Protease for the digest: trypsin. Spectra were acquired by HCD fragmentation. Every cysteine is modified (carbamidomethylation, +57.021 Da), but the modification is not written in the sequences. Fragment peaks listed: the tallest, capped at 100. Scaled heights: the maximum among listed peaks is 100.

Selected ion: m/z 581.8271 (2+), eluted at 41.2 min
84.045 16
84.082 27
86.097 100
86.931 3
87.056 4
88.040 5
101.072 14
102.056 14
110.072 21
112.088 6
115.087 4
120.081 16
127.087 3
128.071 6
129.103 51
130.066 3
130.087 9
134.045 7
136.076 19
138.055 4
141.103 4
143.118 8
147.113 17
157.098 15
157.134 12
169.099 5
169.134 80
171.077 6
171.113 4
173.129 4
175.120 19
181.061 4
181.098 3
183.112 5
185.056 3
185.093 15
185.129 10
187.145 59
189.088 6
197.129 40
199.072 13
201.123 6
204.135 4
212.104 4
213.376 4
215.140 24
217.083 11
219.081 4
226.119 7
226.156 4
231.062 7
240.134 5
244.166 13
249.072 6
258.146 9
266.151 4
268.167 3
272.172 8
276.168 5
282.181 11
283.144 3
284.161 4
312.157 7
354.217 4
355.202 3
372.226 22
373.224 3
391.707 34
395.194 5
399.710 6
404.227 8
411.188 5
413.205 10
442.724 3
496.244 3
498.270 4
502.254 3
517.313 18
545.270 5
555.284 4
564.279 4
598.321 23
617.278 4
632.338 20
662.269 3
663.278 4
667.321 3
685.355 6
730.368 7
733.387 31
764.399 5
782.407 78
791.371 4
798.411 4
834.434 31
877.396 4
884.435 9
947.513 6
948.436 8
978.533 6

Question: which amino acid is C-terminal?
That is lysine (K).

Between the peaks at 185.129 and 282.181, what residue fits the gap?
Between the peaks lies a gap of 97.052, matching proline (P), for which the residue mass is 97.053.

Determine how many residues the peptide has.
Residue count: 11.

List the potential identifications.
LAPVPSPEPQK, 0.99

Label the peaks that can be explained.
147.11 is y1 +K, 372.23 is y3 +PQ, 598.32 is y5 +PE, 685.36 is y6 +S, 782.41 is y7 +P, 391.71 is y7 2+, 978.53 is y9 +PV, 185.13 is b2 +LA, 282.18 is b3 +P, 129.10 is y1-H2O, 130.09 is y1-NH3, 258.15 is y2-NH3, 354.22 is y3-H2O, 355.20 is y3-NH3, 764.40 is y7-H2O, 157.13 is a2, 266.15 is int VPS-H2O, 268.17 is int APV, 284.16 is int VPS, 411.19 is int PSPE, 84.05 is immonium E-H2O, 84.08 is immonium K-NH3, 86.10 is immonium L/I, 101.07 is immonium Q, 102.06 is immonium E

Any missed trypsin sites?
Zero missed sites.